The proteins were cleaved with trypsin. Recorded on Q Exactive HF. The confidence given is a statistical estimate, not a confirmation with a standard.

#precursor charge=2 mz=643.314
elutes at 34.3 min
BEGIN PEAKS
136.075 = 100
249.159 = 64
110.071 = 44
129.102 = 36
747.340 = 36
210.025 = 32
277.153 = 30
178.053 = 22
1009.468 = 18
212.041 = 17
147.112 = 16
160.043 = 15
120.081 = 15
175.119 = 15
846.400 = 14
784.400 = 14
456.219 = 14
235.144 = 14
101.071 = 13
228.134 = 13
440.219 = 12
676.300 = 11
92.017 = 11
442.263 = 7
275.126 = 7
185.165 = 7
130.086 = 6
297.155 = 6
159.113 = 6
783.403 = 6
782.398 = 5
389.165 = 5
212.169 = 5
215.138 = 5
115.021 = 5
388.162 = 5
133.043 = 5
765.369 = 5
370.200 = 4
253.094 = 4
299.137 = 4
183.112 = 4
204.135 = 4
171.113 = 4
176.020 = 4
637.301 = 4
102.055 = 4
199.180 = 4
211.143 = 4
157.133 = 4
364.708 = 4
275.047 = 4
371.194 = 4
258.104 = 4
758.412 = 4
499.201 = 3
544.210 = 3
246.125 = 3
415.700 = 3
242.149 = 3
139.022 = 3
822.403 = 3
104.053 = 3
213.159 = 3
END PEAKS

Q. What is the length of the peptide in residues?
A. A total of 11 residues.

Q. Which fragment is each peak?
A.
147.112  y1 +K
204.135  y2 +G
456.219  y4 +HD
676.300  y6 +GY
747.340  y7 +A
846.400  y8 +V
1009.468  y9 +Y
277.153  b2 +YL
440.219  b3 +Y
129.102  y1-H2O
130.086  y1-NH3
249.159  a2
171.113  internal VA
228.134  internal VAG
253.094  internal HD
110.071  Imm-H
136.075  Imm-Y

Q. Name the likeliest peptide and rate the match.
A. YLYVAGYHDGK (99%)

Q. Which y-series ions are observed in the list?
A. y1, y2, y4, y6, y7, y8 and y9.

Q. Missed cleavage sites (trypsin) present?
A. Missed cleavages: none.

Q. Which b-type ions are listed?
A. b2 and b3.